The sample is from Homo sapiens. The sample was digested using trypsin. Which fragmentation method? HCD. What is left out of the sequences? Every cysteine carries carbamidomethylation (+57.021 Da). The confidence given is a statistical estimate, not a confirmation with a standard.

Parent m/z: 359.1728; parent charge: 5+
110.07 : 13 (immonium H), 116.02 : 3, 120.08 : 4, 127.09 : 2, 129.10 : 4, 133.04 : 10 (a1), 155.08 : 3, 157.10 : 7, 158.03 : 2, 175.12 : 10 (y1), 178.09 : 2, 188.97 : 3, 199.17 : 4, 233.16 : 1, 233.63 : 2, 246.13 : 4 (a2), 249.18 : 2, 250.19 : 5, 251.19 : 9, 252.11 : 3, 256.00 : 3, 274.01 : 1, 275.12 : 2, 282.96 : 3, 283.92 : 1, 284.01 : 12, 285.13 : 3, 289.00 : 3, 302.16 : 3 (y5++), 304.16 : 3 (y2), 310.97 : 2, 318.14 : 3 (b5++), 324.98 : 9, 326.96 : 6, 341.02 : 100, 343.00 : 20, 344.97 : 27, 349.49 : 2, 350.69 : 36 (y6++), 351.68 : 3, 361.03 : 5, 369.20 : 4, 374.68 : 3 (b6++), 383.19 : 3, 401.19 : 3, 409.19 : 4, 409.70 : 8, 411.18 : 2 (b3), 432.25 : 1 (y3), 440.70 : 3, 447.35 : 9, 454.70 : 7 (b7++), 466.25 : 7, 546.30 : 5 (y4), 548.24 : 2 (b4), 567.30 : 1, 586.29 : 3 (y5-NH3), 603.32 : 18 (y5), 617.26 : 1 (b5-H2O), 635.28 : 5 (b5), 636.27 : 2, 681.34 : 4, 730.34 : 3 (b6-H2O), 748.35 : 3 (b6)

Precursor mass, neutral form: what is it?
Evaluating 5 × (m/z − 1.00728) gives 1790.828 Da.

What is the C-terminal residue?
It is arginine (R).

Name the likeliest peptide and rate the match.
CLHHSICPSPGNKER, probability 99%

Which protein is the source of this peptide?
A-kinase anchor protein 4 (AKAP4, Q5JQC9), residues 246 to 260.

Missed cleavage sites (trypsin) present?
1 left uncut: after K13.